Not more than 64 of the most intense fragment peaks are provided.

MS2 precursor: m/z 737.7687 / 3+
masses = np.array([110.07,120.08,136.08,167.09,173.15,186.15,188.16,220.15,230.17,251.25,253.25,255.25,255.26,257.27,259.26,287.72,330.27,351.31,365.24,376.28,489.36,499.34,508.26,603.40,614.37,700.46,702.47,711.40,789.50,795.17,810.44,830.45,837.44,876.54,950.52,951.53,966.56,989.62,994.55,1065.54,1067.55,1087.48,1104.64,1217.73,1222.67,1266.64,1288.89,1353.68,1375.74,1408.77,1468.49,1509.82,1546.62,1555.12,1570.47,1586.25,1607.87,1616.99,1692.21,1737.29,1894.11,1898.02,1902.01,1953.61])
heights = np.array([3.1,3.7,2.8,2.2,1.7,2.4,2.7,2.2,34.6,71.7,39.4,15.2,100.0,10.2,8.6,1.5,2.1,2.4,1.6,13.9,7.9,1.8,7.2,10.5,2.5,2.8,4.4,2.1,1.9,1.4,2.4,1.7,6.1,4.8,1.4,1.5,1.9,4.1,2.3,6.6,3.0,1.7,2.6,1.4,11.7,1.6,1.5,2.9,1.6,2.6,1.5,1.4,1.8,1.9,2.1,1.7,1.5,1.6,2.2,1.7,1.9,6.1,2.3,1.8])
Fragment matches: 136.08 = immonium Y, 230.17 = whole tag, 365.24 = a1, 376.28 = y1, 489.36 = y2, 508.26 = b2, 603.40 = y3, 702.47 = y4, 789.50 = y5, 876.54 = y6, 966.56 = a4, 989.62 = y7, 994.55 = b4, 1104.64 = y8, 1217.73 = y9, 1222.67 = b6, 1509.82 = b9
Peptide call: (+229.16)-YDK(+229.16)EIDLSSVNLK(+229.16) (near certain)
Mods: a TMT 6/10/11-plex tag on the N-terminus, a TMT 6/10/11-plex tag on K3 and a TMT 6/10/11-plex tag on K13
Chemical formula: C91[13C]12H170N19[15N]3O30
Theoretical neutral mass: 2210.2767 Da
Intensity explained: 25%
From protein: Mesencephalic astrocyte-derived neurotrophic factor homolog (MGAL_10B080209, A0A8B6DAP3)
Measured neutral mass: 2210.284 Da

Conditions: This one is from Mytilus galloprovincialis. Experimental condition: run type: fraction series; material: hemocytes; tmt mix: 5 control and 5 Vibrio splendidus infected pools; fraction: high pH fraction 6. Cleaved with trypsin. The mass spectrometer used for acquisition was LTQ Orbitrap Elite.